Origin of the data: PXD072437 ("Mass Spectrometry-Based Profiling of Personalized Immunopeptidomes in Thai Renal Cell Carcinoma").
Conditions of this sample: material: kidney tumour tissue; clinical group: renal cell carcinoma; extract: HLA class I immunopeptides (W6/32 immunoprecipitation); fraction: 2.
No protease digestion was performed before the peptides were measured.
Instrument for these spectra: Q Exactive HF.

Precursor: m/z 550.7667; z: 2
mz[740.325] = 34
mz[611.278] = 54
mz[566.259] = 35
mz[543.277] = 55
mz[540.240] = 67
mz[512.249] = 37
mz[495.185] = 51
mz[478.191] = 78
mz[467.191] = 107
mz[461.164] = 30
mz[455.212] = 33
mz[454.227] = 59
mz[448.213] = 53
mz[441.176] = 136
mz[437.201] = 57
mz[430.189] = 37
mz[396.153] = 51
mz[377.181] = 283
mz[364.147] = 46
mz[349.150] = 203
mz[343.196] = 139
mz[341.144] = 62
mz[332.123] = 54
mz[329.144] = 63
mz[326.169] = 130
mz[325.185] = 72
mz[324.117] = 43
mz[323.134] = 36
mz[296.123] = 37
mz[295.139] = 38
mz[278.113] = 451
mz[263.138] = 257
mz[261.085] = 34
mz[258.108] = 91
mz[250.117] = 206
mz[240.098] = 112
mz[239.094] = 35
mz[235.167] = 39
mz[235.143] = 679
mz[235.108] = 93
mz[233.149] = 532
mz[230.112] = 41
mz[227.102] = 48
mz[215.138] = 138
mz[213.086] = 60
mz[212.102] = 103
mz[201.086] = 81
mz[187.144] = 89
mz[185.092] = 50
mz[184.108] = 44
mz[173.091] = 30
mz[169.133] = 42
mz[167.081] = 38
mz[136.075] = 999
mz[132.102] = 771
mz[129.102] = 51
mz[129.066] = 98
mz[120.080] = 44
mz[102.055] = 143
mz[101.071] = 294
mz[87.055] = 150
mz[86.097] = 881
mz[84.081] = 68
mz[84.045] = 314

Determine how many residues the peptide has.
Peptide length = 9 residues.

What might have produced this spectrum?
VYNYAEQTL
Reliability: 0.99

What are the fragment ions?
84.045: imm(E-18)
86.097: imm(L/I)
87.055: imm(N)
101.071: imm(Q)
102.055: imm(E)
132.102: y(1)
136.075: imm(Y)
173.091: int AE-28
201.086: int AE
212.102: int QT-18
215.138: y(2)-18
230.112: int QT
233.149: y(2)
235.108: int YA
235.143: a(2)
240.098: int EQ-18
250.117: int YN-28
258.108: int EQ
263.138: b(2)
278.113: int YN
329.144: int AEQ
343.196: y(3)-18
349.150: int NYA
364.147: int YAE
377.181: b(3)
430.189: int AEQT
441.176: int YNY
478.191: int NYAE
512.249: a(4)
540.240: b(4)
543.277: y(5)-18
611.278: b(5)
740.325: b(6)

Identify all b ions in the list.
b2, b3, b4, b5 and b6.